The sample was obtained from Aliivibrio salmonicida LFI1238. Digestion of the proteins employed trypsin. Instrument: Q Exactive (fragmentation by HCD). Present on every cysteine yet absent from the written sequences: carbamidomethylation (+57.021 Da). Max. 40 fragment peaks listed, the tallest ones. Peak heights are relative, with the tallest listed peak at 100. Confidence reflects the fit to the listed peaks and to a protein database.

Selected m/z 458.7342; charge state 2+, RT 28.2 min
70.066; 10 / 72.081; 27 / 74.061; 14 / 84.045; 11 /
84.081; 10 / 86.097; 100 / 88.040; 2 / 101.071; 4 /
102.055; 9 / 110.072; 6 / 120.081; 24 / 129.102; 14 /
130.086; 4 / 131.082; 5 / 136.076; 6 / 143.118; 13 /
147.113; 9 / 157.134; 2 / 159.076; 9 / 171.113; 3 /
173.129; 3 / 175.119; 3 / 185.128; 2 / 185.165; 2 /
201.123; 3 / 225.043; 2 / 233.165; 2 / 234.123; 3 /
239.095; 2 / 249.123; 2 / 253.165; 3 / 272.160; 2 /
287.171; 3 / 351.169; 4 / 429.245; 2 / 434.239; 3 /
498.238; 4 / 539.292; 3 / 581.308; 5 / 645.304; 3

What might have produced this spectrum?
TGIFFGM(+15.99)K, probability 0.99

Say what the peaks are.
y1 147.11, y3 351.17, y4 498.24, y5 645.30, b2 159.08, b3 272.16, y1-H2O 129.10, y1-NH3 130.09, y3-CH4SO 287.17, y4-CH4SO 434.24, y5-CH4SO 581.31, a1 74.06, a2 131.08, int GI-CO 143.12, int GI 171.11, imm. K-NH3 84.08, imm. L/I 86.10, imm. F 120.08

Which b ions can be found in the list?
b2 and b3.

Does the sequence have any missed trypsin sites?
None.

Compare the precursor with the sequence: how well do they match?
Error in ppm: +1.5 (calculated m/z 458.7335).

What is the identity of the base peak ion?
For m/z 86.097, the assignment is imm. L/I: the immonium ion of leucine or isoleucine.